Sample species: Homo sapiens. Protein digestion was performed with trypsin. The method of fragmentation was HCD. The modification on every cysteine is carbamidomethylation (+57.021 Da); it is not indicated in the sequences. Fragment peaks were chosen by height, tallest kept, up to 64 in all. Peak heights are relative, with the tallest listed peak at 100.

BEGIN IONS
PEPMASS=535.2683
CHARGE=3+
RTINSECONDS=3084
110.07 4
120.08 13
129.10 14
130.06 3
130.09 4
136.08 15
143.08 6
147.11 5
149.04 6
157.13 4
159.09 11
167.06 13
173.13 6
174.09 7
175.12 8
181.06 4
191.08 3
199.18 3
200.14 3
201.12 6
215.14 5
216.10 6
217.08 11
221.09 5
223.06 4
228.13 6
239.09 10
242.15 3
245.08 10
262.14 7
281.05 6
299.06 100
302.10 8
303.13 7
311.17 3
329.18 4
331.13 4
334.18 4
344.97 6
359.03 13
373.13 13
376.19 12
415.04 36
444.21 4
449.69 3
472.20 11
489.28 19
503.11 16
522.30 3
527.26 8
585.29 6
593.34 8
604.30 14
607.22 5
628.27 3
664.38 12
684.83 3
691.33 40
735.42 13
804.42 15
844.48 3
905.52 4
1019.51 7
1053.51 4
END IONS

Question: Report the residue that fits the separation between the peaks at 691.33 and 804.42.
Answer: The difference is 113.09, which corresponds to leucine or isoleucine (L/I), residue mass 113.08.

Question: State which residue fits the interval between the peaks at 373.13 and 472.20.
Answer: Subtraction gives 99.07, which matches the residue mass of valine (V) (99.07).

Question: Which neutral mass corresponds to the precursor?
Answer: 1602.783 Da, calculated as (m/z − 1.00728) × 3.

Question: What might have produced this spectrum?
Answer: DEGAVISQISDISNR
ID confidence: near certain

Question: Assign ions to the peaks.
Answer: 691.33 (y6+), 489.28 (y4+), 804.42 (y7+), 604.30 (y5+), 373.13 (b4+), 376.19 (y3+), 472.20 (b5+), 217.08 (a2+), 245.08 (b2+), 302.10 (b3+), 175.12 (y1+), 1019.51 (y9+), 585.29 (b6+), 228.13 (GAV internal), 444.21 (a5+), 329.18 (ISQ internal), 311.17 (ISQ-H2O internal)

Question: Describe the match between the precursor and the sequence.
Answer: Calculated m/z 535.2689 implies an error of -1.2 ppm.

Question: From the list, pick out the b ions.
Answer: b2, b3, b4, b5 and b6.